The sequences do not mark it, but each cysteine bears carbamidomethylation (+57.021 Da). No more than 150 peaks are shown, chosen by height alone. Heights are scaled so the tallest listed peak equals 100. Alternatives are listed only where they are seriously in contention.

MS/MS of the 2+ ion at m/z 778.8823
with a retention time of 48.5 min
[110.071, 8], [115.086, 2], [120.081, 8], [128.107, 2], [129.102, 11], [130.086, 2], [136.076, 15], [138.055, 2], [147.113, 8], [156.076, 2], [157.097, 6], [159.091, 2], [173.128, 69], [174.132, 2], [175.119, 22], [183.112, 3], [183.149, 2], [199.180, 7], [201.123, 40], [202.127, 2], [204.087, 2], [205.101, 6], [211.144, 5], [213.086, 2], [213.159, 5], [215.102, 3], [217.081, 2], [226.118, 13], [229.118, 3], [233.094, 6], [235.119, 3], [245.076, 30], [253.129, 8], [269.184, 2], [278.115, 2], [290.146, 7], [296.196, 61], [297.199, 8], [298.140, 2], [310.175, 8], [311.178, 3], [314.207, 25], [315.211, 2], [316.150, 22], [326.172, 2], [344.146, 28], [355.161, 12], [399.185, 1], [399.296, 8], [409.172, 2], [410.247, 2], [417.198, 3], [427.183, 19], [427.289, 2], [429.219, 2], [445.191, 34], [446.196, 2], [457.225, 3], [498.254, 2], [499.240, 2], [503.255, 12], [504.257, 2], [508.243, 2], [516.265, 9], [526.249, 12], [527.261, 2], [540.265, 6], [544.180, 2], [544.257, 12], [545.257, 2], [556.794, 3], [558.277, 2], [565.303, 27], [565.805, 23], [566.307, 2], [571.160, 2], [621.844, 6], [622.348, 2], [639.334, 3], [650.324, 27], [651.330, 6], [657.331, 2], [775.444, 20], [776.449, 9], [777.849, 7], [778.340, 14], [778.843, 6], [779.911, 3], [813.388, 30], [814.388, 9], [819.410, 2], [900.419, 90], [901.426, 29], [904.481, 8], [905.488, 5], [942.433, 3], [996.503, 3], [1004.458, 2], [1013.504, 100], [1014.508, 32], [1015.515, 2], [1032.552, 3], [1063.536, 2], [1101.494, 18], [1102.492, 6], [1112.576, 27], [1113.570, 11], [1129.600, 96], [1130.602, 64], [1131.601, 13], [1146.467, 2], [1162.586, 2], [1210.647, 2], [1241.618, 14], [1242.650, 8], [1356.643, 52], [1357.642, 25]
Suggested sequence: TVDEVLSYFNVDR (confident)
Mass error: -1.1 ppm | Intensity explained: 57% | Backbone bonds with an ion: 10 of 12 | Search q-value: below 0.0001 | Protein match: Calcium-transporting ATPase (NEZAVI_LOCUS13226, A0A9P0HLK2) | Taxon: Nezara viridula | Neutral mass: 1555.750 Da | Residues whose order the peaks leave open: T1-V2, N10-V11
Fragment ions: 175.119 -> y1; 290.146 -> y2; 503.255 -> y4; 650.324 -> y5; 813.388 -> y6; 900.419 -> y7; 1013.504 -> y8; 1112.576 -> y9; 556.794 -> y9^2+; 1241.618 -> y10; 1356.643 -> y11; 201.123 -> b2; 316.150 -> b3; 445.191 -> b4; 544.257 -> b5; 498.254 -> y8-H2O^2+; 183.112 -> b2-H2O; 298.140 -> b3-H2O; 427.183 -> b4-H2O; 526.249 -> b5-H2O; 639.334 -> b6-H2O; 173.128 -> a2; 417.198 -> a4; 516.265 -> a5; 213.159 -> int VL; 215.102 -> int VD; 217.081 -> int DE-CO; 229.118 -> int EV; 245.076 -> int DE; 344.146 -> int VDE; 457.225 -> int DEVL; 120.081 -> immonium F; 136.076 -> immonium Y; 174.132 -> a2 M+1; 202.127 -> b2 M+1; 446.196 -> b4 M+1; 504.257 -> y4 M+1; 545.257 -> b5 M+1; 651.330 -> y5 M+1; 814.388 -> y6 M+1; 901.426 -> y7 M+1; 1014.508 -> y8 M+1; 1015.515 -> y8 M+2; 1113.570 -> y9 M+1; 1357.642 -> y11 M+1

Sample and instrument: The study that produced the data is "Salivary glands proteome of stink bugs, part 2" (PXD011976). The origin of the sample is Nezara viridula. Experimental condition: material: salivary glands; sex and stage: mature female; extract: soluble protein extract, trypsin digest. Cleaved with trypsin. The instrument in this experiment was Q Exactive Plus.